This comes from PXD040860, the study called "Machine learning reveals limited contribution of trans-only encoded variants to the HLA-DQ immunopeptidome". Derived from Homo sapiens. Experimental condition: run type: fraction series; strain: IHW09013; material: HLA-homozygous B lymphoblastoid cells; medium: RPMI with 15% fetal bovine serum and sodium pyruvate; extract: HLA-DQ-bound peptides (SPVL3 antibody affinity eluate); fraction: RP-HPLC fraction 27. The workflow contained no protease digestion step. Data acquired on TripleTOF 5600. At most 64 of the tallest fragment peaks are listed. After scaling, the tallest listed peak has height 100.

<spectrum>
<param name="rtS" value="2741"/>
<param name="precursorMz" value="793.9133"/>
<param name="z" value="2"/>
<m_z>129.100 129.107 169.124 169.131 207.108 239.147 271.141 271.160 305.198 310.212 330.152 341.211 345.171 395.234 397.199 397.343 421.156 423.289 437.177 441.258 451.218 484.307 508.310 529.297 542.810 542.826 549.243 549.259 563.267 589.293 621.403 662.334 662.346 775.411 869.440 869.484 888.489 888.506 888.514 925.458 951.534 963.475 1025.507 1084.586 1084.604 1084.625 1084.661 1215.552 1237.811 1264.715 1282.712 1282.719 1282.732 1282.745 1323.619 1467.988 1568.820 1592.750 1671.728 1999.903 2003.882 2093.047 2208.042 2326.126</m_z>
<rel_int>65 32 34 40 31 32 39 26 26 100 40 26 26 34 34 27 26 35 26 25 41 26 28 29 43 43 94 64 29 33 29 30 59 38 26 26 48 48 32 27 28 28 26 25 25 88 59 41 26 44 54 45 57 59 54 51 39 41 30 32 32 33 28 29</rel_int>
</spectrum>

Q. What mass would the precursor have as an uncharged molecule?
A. It is 1585.812 Da, since (m/z − 1.00728) × 2 gives that value.

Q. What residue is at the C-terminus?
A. Aspartate, symbol D.

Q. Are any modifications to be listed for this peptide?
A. Yes. To report: acetylation on the N-terminus.

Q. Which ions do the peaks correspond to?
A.
421.156: y4
549.259: y5 +K
662.334: y6 +L
775.411: y7 +L
888.506: y8 +I
1084.625: y10 +PV
542.810: y10++
1282.719: y12 +PT
925.458: b8
1264.715: y12-H2O

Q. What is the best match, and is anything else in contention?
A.
* (+42.01)-MMPTPVILLKEGTD	99%

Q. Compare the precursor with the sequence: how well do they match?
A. Calculated m/z: 793.9121; error: +1.6 ppm.

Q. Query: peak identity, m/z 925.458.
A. That's b8 at m/z 925.458, in other words the first 8 residues (MMPTPVIL), charge 1+.

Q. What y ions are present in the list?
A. y4, y5, y6, y7, y8, y10 and y12.

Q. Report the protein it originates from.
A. T-complex protein 1 subunit eta (CCT7, Q99832), residues 1 to 14.